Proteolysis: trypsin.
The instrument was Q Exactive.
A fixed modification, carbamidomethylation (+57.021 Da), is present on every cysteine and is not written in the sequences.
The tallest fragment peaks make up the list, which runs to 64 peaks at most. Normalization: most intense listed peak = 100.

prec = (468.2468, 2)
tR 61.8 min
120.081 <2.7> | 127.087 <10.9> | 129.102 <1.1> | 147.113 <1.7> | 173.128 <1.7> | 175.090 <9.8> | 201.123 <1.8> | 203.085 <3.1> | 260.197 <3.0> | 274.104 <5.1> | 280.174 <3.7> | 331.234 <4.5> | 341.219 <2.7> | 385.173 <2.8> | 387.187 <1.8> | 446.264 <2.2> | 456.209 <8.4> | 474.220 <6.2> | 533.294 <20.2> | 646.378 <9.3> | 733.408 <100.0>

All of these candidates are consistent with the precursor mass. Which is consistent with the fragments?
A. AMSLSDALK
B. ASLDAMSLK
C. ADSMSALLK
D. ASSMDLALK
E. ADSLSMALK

The answer is A, AMSLSDALK.

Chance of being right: 99%
Fragment annotation: 129.10 is y1-H2O, 147.11 is y1, 173.13 is int. SL-CO, 175.09 is a2, 201.12 is int. SL, 203.09 is b2, 260.20 is y2, 274.10 is int. SDA, 331.23 is y3, 387.19 is int. LSDA, 446.26 is y4, 533.29 is y5, 646.38 is y6, 733.41 is y7